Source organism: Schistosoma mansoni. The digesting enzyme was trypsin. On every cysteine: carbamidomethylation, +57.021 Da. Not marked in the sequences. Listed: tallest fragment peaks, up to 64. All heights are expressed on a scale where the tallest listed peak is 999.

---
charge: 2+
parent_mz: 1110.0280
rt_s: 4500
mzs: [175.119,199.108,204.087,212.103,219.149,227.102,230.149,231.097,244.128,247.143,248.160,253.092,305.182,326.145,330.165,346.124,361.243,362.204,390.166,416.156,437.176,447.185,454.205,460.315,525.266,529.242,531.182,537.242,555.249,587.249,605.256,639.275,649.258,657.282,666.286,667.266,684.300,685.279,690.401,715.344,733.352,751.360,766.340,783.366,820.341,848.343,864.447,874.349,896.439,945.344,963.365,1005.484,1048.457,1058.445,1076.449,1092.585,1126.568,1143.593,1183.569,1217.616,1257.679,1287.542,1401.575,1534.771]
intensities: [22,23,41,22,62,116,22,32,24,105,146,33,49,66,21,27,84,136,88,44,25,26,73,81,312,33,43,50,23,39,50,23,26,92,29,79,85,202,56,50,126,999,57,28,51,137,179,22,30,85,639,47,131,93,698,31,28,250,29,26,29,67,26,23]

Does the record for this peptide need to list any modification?
No modifications to list.

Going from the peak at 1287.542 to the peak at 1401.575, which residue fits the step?
With a residue mass of 114.043, asparagine (N) matches the gap of 114.033.

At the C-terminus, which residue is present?
Lysine [K].

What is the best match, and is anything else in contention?
TTTEDHYDIPNNQTEVLTK
Estimated probability: 0.99

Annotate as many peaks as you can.
b(9) = 1076.449, b(8) = 963.365, y(10) = 1143.593, b(6) = 685.279, y(2) = 248.160, b(7) = 848.343, a(9) = 1048.457, b(9)-H2O = 1058.445, a(6) = 657.282, b(8)-H2O = 945.344, y(3) = 361.243, y(4) = 460.315, b(6)-H2O = 667.266, PNNQ internal = 454.205, b(11) = 1287.542, PNN internal = 326.145, y(6) = 690.401, a(7) = 820.341, DHY internal = 416.156, DHYD internal = 531.182, b(10)++ = 587.249, HYDI internal = 529.242, DH internal = 253.092, TE internal = 231.097, y(10)-NH3 = 1126.568, TED internal = 346.124, b(12) = 1401.575, y(13) = 1534.771, PNNQT internal = 555.249, y(2)-H2O = 230.149, PN internal = 212.103, TEV internal = 330.165

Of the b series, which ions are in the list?
b6, b7, b8, b9, b10, b11 and b12.

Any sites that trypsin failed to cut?
Zero.

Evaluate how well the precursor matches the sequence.
The mass error is +1.1 ppm, as the calculated m/z is 1110.0268.

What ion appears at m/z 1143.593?
The identity of the m/z 1143.593 peak is y(10): the last 10 residues (PNNQTEVLTK), charge 1+.